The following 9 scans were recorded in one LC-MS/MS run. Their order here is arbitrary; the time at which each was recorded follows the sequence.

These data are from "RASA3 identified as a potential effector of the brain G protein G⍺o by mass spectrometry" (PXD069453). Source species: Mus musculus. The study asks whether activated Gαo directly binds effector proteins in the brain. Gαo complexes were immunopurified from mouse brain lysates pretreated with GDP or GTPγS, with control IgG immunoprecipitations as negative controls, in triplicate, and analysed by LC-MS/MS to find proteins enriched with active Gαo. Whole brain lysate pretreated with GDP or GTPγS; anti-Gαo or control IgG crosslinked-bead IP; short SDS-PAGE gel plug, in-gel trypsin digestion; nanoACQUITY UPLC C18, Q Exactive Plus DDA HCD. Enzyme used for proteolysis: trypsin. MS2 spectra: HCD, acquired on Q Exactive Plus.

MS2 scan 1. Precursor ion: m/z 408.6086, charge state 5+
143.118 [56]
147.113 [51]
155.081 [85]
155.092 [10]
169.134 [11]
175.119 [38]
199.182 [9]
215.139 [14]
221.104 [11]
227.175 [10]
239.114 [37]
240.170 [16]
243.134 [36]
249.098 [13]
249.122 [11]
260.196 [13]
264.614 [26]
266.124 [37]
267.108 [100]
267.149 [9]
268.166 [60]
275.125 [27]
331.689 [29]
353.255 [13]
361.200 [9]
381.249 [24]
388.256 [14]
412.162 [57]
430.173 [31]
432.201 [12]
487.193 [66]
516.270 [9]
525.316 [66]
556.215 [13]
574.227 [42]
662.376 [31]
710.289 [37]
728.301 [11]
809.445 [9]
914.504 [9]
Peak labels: [(147.11, "y1"), (260.20, "y2"), (388.26, "y3"), (525.32, "y4"), (662.38, "y5"), (331.69, "y5 2+"), (809.45, "y6"), (267.11, "b2"), (430.17, "b3"), (487.19, "b4"), (574.23, "b5"), (728.30, "b7"), (249.10, "b2-H2O"), (412.16, "b3-H2O"), (556.22, "b5-H2O"), (710.29, "b7-H2O"), (239.11, "a2"), (155.08, "int. PG"), (199.18, "int. IL-CO"), (215.14, "int. LE-CO"), (227.18, "int. IL"), (243.13, "int. LE"), (266.12, "int. HQ"), (268.17, "int. PGI"), (275.13, "int. HH"), (381.25, "int. PGIL"), (432.20, "int. FFH"), (516.27, "int. HHQL")]
Peptide candidates:
1) HEYGSPGILEFFHHQLK, 99%
tR = 124.7 min

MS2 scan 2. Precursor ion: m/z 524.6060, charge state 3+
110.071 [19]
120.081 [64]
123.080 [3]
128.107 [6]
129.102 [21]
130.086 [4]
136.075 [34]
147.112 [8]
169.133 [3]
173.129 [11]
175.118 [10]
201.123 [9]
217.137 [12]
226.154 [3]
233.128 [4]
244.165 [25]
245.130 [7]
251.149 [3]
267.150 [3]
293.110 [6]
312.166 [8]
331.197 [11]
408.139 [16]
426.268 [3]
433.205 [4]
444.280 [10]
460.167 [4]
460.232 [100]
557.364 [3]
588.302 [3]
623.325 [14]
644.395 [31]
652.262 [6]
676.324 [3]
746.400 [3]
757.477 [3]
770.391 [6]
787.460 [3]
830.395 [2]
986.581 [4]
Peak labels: [(147.11, "y1"), (244.17, "y2"), (331.20, "y3"), (444.28, "y4"), (557.36, "y5"), (644.40, "y6"), (757.48, "y7"), (245.13, "b2"), (652.26, "b5"), (129.10, "y1-H2O"), (130.09, "y1-NH3"), (226.15, "y2-H2O"), (426.27, "y4-H2O"), (217.14, "a2"), (408.14, "int. YED"), (136.08, "Y immonium")]
Peptide candidates:
1) MIYEDYISILSPK, 99%
tR = 151.9 min

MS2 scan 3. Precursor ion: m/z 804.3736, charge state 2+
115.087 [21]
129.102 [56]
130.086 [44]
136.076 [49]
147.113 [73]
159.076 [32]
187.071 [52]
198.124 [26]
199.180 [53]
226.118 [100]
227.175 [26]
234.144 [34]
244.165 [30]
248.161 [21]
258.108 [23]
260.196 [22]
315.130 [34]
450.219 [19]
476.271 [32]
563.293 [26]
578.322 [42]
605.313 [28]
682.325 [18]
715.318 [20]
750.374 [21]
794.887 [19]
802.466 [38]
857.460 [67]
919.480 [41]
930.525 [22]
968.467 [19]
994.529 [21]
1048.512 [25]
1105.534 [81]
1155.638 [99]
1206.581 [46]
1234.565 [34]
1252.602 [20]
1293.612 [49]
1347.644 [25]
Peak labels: [(147.11, "y1"), (248.16, "y2"), (476.27, "y4"), (605.31, "y5"), (919.48, "y8"), (1048.51, "y9"), (1105.53, "y10"), (1206.58, "y11"), (1293.61, "y12"), (187.07, "b2"), (315.13, "b3"), (129.10, "y1-H2O"), (130.09, "y1-NH3"), (159.08, "a2")]
Peptide candidates:
1) GEQSTGENSLEDLTK, 99%
tR = 75.9 min

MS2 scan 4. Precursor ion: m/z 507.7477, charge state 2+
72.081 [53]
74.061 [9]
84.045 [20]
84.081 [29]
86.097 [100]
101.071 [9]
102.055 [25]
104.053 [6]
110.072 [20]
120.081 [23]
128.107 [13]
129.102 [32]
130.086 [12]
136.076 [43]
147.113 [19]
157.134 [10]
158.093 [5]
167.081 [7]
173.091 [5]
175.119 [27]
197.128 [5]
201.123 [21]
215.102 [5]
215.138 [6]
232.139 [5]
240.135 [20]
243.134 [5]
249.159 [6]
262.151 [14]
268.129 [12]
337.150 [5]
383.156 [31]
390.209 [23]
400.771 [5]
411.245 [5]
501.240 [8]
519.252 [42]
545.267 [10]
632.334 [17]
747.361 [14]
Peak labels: [(175.12, "y1"), (262.15, "y2"), (390.21, "y3"), (519.25, "y4"), (632.33, "y5"), (747.36, "y6"), (268.13, "b3"), (383.16, "b4"), (158.09, "y1-NH3"), (501.24, "y4-H2O"), (84.05, "a1"), (240.14, "a3"), (215.10, "int. VD"), (215.14, "int. LE-CO"), (243.13, "int. LE"), (72.08, "V immonium"), (86.10, "L/I immonium"), (101.07, "Q immonium"), (102.06, "E immonium")]
Peptide candidates:
1) (-17.03)-QGVDLEQSR, 99%
tR = 60.2 min

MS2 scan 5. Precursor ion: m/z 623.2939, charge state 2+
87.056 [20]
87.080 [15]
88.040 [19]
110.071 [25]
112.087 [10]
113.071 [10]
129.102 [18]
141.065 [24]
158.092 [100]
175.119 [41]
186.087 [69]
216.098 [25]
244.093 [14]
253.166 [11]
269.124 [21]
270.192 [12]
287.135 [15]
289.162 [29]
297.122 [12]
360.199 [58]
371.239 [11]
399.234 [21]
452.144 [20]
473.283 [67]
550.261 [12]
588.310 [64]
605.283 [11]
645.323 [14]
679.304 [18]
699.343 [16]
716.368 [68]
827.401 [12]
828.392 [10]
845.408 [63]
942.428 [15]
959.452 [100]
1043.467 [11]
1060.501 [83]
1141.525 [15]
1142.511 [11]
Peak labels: [(175.12, "y1"), (289.16, "y2"), (360.20, "y3"), (473.28, "y4"), (588.31, "y5"), (716.37, "y6"), (845.41, "y7"), (959.45, "y8"), (1060.50, "y9"), (186.09, "b2"), (287.14, "b3"), (699.34, "y6-NH3"), (827.40, "y7-H2O"), (942.43, "y8-NH3"), (1043.47, "y9-NH3"), (269.12, "b3-H2O"), (87.06, "a1"), (158.09, "a2"), (216.10, "int. TN"), (244.09, "int. NE"), (88.04, "D immonium"), (112.09, "R-NH3 immonium")]
Peptide candidates:
1) NATNEQDLANR, 99%
tR = 31.7 min

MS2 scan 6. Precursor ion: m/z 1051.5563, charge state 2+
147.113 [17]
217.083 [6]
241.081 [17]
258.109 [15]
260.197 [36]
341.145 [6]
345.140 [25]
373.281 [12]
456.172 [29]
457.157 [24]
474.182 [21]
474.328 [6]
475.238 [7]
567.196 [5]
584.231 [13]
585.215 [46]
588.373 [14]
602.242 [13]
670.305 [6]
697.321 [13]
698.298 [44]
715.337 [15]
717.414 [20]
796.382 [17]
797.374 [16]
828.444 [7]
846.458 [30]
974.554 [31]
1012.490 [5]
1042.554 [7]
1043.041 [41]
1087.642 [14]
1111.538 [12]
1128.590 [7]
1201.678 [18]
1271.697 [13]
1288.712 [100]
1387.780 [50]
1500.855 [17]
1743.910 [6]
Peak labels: [(147.11, "y1"), (260.20, "y2"), (373.28, "y3"), (474.33, "y4"), (588.37, "y5"), (717.41, "y6"), (846.46, "y7"), (974.55, "y8"), (1087.64, "y9"), (1201.68, "y10"), (1288.71, "y11"), (1387.78, "y12"), (1500.86, "y13"), (258.11, "b2"), (474.18, "b4"), (602.24, "b5"), (828.44, "y7-H2O"), (241.08, "b2-NH3"), (341.15, "b3-H2O"), (456.17, "b4-H2O"), (457.16, "b4-NH3"), (584.23, "b5-H2O"), (585.22, "b5-NH3"), (697.32, "b6-H2O"), (698.30, "b6-NH3"), (796.38, "b7-H2O"), (797.37, "b7-NH3"), (1111.54, "b10-NH3"), (1042.55, "prec-H2O 2+"), (1043.04, "prec-NH3 2+"), (217.08, "int. TD"), (345.14, "int. TDQ")]
Peptide candidates:
1) QETDQLVSNLKEENTLLK, 99%
tR = 109.4 min

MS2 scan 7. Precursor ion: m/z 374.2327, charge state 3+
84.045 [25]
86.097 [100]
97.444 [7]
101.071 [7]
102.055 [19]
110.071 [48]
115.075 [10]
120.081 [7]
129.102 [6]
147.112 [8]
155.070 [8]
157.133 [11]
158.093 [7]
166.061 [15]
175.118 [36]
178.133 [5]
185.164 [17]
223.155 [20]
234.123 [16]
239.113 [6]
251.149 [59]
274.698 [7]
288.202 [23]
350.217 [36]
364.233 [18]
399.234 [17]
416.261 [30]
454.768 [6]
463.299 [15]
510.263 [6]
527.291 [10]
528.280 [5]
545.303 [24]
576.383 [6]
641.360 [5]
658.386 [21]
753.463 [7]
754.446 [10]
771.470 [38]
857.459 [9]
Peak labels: [(175.12, "y1"), (288.20, "y2"), (416.26, "y3"), (545.30, "y4"), (658.39, "y5"), (771.47, "y6"), (454.77, "y7 2+"), (350.22, "b3"), (463.30, "b4"), (576.38, "b5"), (158.09, "y1-NH3"), (399.23, "y3-NH3"), (527.29, "y4-H2O"), (528.28, "y4-NH3"), (641.36, "y5-NH3"), (753.46, "y6-H2O"), (754.45, "y6-NH3"), (185.16, "a2"), (223.16, "int. LH-CO"), (251.15, "int. LH"), (364.23, "int. LHL"), (84.05, "E-H2O immonium"), (86.10, "L/I immonium"), (101.07, "Q immonium"), (102.06, "E immonium"), (110.07, "H immonium")]
Peptide candidates:
1) VLHLLEQIR, 99%
tR = 96.6 min

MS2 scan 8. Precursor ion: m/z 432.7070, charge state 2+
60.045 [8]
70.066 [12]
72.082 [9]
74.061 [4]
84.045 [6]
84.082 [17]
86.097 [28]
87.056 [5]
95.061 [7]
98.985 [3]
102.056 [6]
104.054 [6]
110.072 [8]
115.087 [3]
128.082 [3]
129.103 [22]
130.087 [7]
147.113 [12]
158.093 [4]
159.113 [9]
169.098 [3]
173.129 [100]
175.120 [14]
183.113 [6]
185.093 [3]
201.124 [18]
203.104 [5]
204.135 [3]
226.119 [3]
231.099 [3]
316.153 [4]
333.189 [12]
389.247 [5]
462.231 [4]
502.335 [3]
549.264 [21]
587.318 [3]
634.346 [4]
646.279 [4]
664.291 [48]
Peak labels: [(175.12, "y1"), (333.19, "y3"), (462.23, "y4"), (549.26, "y5"), (664.29, "y6"), (201.12, "b2"), (316.15, "b3"), (158.09, "y1-NH3"), (646.28, "y6-H2O"), (183.11, "b2-H2O"), (60.05, "a1"), (173.13, "a2"), (74.06, "T immonium"), (84.05, "E-H2O immonium"), (86.10, "L/I immonium"), (102.06, "E immonium")]
Peptide candidates:
1) SLDSEGTR, 99%
tR = 22.0 min

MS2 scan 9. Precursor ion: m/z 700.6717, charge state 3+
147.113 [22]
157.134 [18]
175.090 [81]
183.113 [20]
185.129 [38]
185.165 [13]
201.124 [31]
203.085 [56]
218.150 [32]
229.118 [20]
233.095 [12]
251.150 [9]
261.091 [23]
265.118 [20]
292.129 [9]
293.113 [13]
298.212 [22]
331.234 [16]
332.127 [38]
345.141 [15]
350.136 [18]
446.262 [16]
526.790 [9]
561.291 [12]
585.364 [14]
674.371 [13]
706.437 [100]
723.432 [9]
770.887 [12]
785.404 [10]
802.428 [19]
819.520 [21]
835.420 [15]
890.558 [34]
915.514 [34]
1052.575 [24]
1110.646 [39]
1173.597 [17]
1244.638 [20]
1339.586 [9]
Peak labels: [(147.11, "y1"), (218.15, "y2"), (331.23, "y3"), (446.26, "y4"), (561.29, "y5"), (674.37, "y6"), (802.43, "y7"), (915.51, "y8"), (1052.58, "y9"), (526.79, "y9 2+"), (770.89, "y13 2+"), (203.09, "b2"), (332.13, "b3"), (201.12, "y2-NH3"), (785.40, "y7-NH3"), (175.09, "a2"), (157.13, "int. IA-CO"), (185.13, "int. IA"), (229.12, "int. EV"), (233.10, "int. ME-CO"), (251.15, "int. LH"), (261.09, "int. ME")]
Peptide candidates:
1) AMEVEMEDLHLQIDDIAK, 99%
tR = 140.0 min